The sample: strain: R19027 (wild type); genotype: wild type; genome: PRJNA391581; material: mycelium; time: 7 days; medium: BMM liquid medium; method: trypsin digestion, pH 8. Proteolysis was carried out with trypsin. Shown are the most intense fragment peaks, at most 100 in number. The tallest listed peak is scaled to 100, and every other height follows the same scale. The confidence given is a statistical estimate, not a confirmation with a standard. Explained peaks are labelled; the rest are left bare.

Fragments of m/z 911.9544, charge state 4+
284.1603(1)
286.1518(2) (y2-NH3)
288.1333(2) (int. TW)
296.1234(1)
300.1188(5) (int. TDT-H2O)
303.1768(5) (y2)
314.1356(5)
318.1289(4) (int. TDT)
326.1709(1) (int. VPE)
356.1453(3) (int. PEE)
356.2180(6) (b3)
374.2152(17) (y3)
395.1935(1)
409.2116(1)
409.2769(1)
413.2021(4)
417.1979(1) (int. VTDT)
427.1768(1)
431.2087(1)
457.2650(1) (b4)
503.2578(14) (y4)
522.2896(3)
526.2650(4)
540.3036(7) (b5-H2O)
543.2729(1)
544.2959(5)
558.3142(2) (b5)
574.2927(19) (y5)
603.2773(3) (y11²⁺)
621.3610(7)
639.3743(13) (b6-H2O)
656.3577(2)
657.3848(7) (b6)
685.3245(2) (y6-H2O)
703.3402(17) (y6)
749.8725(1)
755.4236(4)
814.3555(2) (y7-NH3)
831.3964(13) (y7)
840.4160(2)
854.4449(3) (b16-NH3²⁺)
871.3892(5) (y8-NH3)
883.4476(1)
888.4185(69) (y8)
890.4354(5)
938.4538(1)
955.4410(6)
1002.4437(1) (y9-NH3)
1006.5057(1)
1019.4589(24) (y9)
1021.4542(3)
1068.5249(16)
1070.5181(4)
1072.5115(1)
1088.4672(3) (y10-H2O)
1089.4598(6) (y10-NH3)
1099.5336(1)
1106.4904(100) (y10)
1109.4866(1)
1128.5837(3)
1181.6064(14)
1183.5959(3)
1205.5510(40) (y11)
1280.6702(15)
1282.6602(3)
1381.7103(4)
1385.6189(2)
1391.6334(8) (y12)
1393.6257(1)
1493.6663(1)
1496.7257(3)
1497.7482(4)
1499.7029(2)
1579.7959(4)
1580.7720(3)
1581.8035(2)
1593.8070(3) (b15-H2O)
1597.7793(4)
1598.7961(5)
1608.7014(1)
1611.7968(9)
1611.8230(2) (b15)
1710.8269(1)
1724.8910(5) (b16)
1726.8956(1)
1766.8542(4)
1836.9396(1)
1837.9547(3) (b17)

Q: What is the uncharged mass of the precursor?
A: Evaluating 4 × (m/z − 1.00728) gives 3643.788 Da.

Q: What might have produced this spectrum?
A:
- LIETTVPEEAVKDADILVTDTWVSMGQEAEAQR (0.99)